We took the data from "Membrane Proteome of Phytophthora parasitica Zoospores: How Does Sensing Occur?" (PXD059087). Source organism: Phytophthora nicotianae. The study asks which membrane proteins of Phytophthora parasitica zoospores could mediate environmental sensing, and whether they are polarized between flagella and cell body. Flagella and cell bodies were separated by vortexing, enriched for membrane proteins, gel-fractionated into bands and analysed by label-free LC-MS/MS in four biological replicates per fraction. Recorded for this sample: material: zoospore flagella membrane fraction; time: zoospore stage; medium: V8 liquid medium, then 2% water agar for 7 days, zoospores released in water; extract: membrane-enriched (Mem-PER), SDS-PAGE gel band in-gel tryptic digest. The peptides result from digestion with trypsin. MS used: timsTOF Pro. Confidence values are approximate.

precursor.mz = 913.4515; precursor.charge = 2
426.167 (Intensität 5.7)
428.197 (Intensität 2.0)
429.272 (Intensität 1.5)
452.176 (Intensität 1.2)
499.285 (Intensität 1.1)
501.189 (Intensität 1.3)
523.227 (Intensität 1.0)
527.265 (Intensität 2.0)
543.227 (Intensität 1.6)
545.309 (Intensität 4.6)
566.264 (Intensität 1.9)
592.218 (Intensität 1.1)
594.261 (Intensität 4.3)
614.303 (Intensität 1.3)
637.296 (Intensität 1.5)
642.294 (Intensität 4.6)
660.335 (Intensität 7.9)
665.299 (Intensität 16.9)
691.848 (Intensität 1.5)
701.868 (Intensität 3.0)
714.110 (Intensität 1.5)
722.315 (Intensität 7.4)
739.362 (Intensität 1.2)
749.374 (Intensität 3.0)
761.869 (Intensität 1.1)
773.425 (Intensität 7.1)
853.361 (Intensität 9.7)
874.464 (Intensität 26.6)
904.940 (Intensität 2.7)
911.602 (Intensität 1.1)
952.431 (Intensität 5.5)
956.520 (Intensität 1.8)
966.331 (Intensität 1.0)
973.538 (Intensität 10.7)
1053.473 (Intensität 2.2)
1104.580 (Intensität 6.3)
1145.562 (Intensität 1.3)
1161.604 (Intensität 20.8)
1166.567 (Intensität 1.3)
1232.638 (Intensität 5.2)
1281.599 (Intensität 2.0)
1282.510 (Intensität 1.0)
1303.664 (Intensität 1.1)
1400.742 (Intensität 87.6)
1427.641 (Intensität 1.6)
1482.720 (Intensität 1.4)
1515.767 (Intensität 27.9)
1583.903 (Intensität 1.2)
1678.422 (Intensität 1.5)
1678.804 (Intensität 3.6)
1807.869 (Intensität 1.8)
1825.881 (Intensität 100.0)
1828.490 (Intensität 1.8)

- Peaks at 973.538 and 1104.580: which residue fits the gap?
  A gap of 131.042 fits methionine (M), residue mass 131.040.

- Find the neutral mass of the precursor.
  The value is 1824.888 Da, the product of (m/z − 1.00728) and 2.

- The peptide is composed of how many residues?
  17 residues long.

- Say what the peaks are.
  y5 at 545.309, y6 +D at 660.335, y7 +L at 773.425, y8 +T at 874.464, y9 +V at 973.538, y10 +M at 1104.580, y11 +G at 1161.604, y12 +A at 1232.638, y13 +A at 1303.664, y14 +P at 1400.742, y15 +D at 1515.767, y16 +Y at 1678.804, b3 +FYD at 426.167, b4 +P at 523.227, b5 +A at 594.261, b6 +A at 665.299, b7 +G at 722.315, b8 +M at 853.361, b9 +V at 952.431, b10 +T at 1053.473, b11 +L at 1166.567, b12 +D at 1281.599, y9-NH3 at 956.520, y14-H2O 2+ at 691.848, y15-H2O 2+ at 749.374, a5 at 566.264, precursor-NH3 2+ at 904.940, int PAAGM at 428.197, int PAAGMV at 527.265

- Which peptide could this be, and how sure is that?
  FYDPAAGMVTLDGNNLK (confidence 99%)

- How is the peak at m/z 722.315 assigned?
  Assignment for m/z 722.315: b7, i.e. the first 7 residues (FYDPAAG), charge 1+.

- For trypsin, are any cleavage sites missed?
  None.